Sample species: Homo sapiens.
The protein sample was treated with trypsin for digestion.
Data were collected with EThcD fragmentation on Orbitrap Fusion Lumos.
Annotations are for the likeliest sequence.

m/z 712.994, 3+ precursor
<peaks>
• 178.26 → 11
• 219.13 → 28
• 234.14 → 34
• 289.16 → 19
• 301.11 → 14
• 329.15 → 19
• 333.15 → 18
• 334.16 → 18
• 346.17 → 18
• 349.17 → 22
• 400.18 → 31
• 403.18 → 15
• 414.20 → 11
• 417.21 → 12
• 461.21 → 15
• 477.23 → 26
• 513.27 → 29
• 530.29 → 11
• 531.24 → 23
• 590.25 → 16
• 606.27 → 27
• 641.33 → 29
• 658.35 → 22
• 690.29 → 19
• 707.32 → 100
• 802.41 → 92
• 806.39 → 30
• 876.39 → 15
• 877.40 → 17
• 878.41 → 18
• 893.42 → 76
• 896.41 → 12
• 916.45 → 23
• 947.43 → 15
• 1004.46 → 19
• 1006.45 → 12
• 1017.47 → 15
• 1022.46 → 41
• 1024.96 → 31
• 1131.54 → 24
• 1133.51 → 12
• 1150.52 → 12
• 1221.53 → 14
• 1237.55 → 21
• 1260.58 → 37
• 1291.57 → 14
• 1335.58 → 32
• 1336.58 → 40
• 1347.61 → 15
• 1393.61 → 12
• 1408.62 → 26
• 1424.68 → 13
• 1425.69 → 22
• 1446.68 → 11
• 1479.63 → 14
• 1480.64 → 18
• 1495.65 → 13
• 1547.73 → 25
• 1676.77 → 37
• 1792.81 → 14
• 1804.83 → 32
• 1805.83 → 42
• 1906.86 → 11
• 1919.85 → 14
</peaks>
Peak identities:
234.14,y2+
349.17,y3+
477.23,y4+
606.27,y5+
707.32,y6+
806.39,y7+
893.42,y8+
1022.46,y9+
1150.52,y10+
1237.55,y11+
1408.62,y13+
1495.65,y14+
333.15,z3+
461.21,z4+
590.25,z5+
877.40,z8+
1006.45,z9+
1221.53,z11+
1335.58,z12+
1479.63,z14+
896.41,z17++
329.15,b3+
400.18,b4+
513.27,b5+
641.33,b6+
346.17,c3+
417.21,c4+
530.29,c5+
658.35,c6+
802.41,c8+
916.45,c9+
1131.54,c11+
1260.58,c12+
1347.61,c13+
1446.68,c14+
1547.73,c15+
1676.77,c16+
1804.83,c17+
1919.85,c18+
690.29,y6-NH3+
876.39,y8-NH3+
1004.46,y9-H2O+
219.13,z2+H+
334.16,z3+H+
878.41,z8+H+
1336.58,z12+H+
1393.61,z13+H+
1480.64,z14+H+
1792.81,z17+H+
1906.86,z18+H+
301.11,DNA internal
414.20,DNAL internal
1805.83,c17+ iso1
Sequence: VDNALQSGNSQESVTEQDSK isolated at M+1
Match confidence: probable, 90%
Theoretical neutral mass: 2134.9614 Da; Matched intensity: 88%; Measured neutral mass: 2135.960 Da (M+1 peak); Stretches of unproven order: V1-N3, S19-K20